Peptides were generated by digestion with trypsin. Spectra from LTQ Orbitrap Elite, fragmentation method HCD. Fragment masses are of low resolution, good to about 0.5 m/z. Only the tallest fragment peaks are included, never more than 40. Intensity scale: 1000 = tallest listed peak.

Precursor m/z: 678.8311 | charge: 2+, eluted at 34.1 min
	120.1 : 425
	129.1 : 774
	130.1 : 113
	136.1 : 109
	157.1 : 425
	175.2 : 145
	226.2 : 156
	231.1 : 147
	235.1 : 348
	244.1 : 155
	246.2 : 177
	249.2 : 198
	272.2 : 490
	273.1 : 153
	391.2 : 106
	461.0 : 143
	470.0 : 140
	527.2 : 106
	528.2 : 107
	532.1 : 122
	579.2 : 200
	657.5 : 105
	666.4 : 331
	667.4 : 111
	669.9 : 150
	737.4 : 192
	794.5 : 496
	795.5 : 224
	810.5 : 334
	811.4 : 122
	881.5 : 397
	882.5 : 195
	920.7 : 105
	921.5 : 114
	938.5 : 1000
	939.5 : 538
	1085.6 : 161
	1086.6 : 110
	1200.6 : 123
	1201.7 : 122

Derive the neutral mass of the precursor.
(m/z − 1.00728) × 2 = 1355.648 Da.

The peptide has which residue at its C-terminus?
R (arginine).

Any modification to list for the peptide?
None to report.

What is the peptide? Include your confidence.
GVDFGSGASSFVAR
Conf.: very strong

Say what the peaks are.
* 175.2 = y1
* 246.2 = y2
* 579.2 = y5
* 666.4 = y6
* 737.4 = y7
* 794.5 = y8
* 881.5 = y9
* 938.5 = y10
* 470.0 = y10++
* 1085.6 = y11
* 1200.6 = y12
* 157.1 = b2
* 272.2 = b3
* 921.5 = y10-NH3
* 461.0 = y10-H2O++
* 129.1 = a2
* 244.1 = a3
* 391.2 = a4
* 669.9 = p-H2O++
* 120.1 = imm. F
* 667.4 = y6 iso1
* 795.5 = y8 iso1
* 882.5 = y9 iso1
* 939.5 = y10 iso1
* 1086.6 = y11 iso1